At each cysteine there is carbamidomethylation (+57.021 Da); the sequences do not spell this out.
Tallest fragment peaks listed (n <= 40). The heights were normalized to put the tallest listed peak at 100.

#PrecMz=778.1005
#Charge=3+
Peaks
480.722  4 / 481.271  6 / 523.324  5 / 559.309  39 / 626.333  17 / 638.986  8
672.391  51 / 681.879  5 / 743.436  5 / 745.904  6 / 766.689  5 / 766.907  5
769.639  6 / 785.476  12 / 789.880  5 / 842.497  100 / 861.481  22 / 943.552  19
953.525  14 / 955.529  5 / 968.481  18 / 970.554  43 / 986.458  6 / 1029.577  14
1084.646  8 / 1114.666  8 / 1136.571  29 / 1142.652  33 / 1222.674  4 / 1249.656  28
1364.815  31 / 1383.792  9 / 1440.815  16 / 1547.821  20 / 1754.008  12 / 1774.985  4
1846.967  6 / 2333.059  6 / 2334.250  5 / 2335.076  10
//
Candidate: SLLDCH[Oxidation]IIPALLQGLLSPDLK
Probability: 0.35
Measured neutral mass: 2331.280 Da
Peak labels: 523.324 int(PALLQ) | 559.309 y5 | 672.391 y6 | 681.879 b12 2+ | 745.904 b13 2+ | 785.476 y7 | 842.497 y8 | 953.525 y9-NH3 | 968.481 b8 | 970.554 y9 | 1136.571 b10 | 1249.656 b11 | 1364.815 y13 | 1547.821 b14

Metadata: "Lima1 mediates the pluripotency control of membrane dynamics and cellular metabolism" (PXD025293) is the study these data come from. The origin of the sample is Mus musculus. Digestion: trypsin. What were the spectra measured on? timsTOF Pro. The peak lists were processed by MaxQuant, which moves fragments of known charge to their 1+ m/z.